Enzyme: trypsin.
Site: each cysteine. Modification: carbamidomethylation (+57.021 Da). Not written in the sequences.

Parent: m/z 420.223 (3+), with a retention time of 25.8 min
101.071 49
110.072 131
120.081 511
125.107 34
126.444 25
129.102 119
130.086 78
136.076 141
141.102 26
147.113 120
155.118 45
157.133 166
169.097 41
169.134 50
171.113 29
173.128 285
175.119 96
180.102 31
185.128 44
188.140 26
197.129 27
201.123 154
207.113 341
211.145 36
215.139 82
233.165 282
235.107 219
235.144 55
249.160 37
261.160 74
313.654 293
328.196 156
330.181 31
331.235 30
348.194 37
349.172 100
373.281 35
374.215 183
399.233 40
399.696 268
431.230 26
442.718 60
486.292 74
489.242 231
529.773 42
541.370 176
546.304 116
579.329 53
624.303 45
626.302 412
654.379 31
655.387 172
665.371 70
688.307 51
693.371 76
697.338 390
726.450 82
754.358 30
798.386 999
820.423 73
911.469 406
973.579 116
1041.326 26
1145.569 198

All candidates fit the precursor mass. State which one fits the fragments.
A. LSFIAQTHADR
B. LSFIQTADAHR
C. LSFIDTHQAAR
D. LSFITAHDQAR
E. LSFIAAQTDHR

Option D. Matched fragment ions of the b and y series: 8 for A, 8 for B, 8 for C, 14 for D and 8 for E.

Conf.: 0.99
Labelled peaks: 175.119 y1; 374.215 y3; 489.242 y4; 626.302 y5; 313.654 y5^2; 697.338 y6; 349.172 y6^2; 798.386 y7; 399.696 y7^2; 911.469 y8; 529.773 y9^2; 1145.569 y10; 201.123 b2; 348.194 b3; 330.181 b3-H2O; 173.128 a2; 197.129 internal IT-H2O; 207.113 internal SF-CO; 215.139 internal IT; 233.165 internal FI-CO; 235.107 internal SF; 261.160 internal FI; 101.071 Imm-Q; 110.072 Imm-H; 120.081 Imm-F